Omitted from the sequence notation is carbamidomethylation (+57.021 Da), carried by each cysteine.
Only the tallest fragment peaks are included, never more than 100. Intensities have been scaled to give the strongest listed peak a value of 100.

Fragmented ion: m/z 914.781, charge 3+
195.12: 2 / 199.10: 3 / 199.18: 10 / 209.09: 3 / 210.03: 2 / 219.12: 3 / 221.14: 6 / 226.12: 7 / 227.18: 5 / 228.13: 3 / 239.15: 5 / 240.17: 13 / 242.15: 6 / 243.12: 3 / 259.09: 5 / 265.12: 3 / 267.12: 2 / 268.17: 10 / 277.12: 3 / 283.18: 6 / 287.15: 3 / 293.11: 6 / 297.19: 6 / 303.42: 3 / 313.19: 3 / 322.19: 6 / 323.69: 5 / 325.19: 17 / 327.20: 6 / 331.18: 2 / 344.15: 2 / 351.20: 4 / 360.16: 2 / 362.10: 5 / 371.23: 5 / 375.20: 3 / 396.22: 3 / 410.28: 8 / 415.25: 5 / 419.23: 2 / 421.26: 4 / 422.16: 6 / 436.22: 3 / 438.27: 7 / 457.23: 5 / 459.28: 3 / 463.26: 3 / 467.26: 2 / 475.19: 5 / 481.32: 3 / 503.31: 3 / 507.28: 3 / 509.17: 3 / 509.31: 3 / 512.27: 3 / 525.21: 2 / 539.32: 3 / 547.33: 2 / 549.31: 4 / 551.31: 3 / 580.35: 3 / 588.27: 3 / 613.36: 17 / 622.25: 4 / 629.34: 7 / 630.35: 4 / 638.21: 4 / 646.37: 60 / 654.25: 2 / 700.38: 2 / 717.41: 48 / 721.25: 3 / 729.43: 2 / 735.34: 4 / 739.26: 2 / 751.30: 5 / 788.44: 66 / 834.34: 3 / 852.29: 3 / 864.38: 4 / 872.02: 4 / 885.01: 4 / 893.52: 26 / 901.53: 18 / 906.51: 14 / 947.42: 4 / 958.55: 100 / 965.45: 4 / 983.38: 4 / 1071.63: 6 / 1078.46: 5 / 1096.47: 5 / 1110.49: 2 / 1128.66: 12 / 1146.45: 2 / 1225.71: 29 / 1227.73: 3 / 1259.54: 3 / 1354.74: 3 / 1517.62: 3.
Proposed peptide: LIDDMFETMYEEPGIGLAAPQVFR - 99%
Modifications: none
Molecular formula: C124H188N28O38S2
Share of listed intensity explained: 70%
Bonds covered: 19 of 23
Species: Candidatus Nitrospira
Observed mass: 2741.321 Da
Ion assignments: 322.19 [y2], 421.26 [y3], 549.31 [y4], 646.37 [y5], 323.69 [y5(2+)], 717.41 [y6], 788.44 [y7], 901.53 [y8], 958.55 [y9], 1071.63 [y10], 1128.66 [y11], 1225.71 [y12], 613.36 [y12(2+)], 1354.74 [y13], 227.18 [b2], 457.23 [b4], 588.27 [b5], 735.34 [b6], 864.38 [b7], 1096.47 [b9], 1259.54 [b10], 1517.62 [b12], 629.34 [y5-17], 700.38 [y6-17], 947.42 [b8-18], 1078.46 [b9-18], 199.18 [a2], 226.12 [PQ internal], 228.13 [QV internal], 242.15 [GLA internal], 259.09 [EE internal], 265.12 [YE-28 internal], 268.17 [PGI internal], 277.12 [FE internal], 293.11 [YE internal], 313.19 [GLAA internal], 325.19 [PQV internal], 344.15 [IDD internal], 362.10 [DDM internal], 375.20 [QVF internal], 396.22 [APQV internal], 422.16 [YEE internal], 438.27 [PGIGL internal], 475.19 [IDDM internal], 509.17 [DDMF internal], 509.31 [PGIGLA internal], 525.21 [ETMY internal]

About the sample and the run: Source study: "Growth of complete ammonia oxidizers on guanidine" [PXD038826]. Sampled organism(s): Candidatus Nitrospira inopinata. The sample was digested using trypsin. These are HCD spectra acquired on Q Exactive HF.